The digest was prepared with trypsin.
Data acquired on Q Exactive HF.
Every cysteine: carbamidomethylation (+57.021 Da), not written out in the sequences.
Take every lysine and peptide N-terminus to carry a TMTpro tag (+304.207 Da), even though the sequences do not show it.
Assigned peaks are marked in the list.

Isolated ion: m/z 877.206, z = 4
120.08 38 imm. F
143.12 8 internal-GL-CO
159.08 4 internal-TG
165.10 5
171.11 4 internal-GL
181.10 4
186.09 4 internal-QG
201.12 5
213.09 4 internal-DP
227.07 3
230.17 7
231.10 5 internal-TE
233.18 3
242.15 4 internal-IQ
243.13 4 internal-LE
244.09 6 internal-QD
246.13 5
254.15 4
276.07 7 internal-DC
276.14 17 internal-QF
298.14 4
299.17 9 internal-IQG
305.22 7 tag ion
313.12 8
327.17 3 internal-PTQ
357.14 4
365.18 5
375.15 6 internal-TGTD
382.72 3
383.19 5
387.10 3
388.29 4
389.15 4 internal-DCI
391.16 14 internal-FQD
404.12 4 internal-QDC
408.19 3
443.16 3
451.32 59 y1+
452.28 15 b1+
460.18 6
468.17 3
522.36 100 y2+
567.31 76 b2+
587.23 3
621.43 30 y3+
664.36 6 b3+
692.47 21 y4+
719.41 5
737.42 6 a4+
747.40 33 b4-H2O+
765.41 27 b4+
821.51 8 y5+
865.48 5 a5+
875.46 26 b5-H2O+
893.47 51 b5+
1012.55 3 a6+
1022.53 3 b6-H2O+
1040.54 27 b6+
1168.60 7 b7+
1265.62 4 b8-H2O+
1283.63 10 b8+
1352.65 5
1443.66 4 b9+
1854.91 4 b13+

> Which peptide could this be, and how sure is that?
FDPTQFQDCIIQGLTETGTDLEAVAK (0.99)